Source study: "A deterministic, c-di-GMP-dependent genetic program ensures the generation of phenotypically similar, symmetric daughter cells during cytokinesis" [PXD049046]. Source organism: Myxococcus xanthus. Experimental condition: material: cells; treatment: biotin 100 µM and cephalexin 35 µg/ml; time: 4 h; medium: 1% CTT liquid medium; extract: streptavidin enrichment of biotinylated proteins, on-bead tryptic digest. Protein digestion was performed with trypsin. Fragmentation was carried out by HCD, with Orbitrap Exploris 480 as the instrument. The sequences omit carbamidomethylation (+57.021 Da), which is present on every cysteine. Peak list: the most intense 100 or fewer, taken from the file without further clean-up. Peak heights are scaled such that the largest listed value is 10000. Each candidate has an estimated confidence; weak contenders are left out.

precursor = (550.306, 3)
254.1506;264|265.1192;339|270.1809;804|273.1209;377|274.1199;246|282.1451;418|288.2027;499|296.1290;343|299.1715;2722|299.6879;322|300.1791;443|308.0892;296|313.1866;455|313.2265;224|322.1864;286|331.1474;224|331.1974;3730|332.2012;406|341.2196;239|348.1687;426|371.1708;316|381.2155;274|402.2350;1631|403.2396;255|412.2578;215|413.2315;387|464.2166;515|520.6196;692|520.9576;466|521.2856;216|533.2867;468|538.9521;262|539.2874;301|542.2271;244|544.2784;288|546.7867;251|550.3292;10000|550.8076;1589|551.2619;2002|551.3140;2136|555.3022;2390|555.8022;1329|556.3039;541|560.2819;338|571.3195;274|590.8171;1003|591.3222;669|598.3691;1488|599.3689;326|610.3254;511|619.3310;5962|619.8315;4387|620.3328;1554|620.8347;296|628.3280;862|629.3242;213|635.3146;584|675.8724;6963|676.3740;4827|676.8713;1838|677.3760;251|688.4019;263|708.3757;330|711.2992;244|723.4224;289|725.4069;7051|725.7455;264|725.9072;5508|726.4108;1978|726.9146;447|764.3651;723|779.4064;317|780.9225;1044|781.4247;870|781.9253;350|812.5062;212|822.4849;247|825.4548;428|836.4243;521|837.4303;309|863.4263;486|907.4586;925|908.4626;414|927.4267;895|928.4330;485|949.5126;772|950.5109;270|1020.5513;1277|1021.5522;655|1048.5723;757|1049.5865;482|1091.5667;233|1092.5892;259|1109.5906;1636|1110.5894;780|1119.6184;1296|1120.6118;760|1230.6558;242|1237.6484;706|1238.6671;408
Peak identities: y14 2+ at 725.4069, y13 2+ at 675.8724, y12 2+ at 619.3310, y14 2+ 13C at 725.9072, y13 2+ 13C at 676.3740, y12 2+ 13C at 619.8315, y3 at 331.1974, b3 at 299.1715, y10 2+ at 555.3022, y14 2+ 13C2 at 726.4108, y13 2+ 13C2 at 676.8713, y10 at 1109.5906, y4 at 402.2350, y12 2+ 13C2 at 620.3328, y10 2+ 13C at 555.8022, y15-NH3 2+ at 780.9225, y11 2+ at 590.8171, y15-NH3 2+ 13C at 781.4247, y6 at 628.3280, internal VLG at 270.1809, y10 13C at 1110.5894, y12 at 1237.6484, y11 2+ 13C at 591.3222, y10 2+ 13C2 at 556.3039, y6-H2O at 610.3254, y3-H2O at 313.1866, y14 2+ 13C3 at 726.9146, b3-NH3 at 282.1451, y3 13C at 332.2012, y15-NH3 2+ 13C2 at 781.9253, b14 2+ at 708.3757, y12 2+ 13C3 at 620.8347, y4 13C at 403.2396, y10-NH3 2+ at 546.7867, y13 2+ 13C3 at 677.3760, b12-NH3 at 1230.6558, internal QVL at 341.2196, b4 at 412.2578
Rank 1: AQVLGAPERVPEAPSK
Reliability: 99%
Elemental formula: C72H121N21O23
Intensity explained: 61%
Precursor neutral mass: 1647.896 Da
Residues the ladder does not order: A1-Q2, P7-V10, P11-E12, S15-K16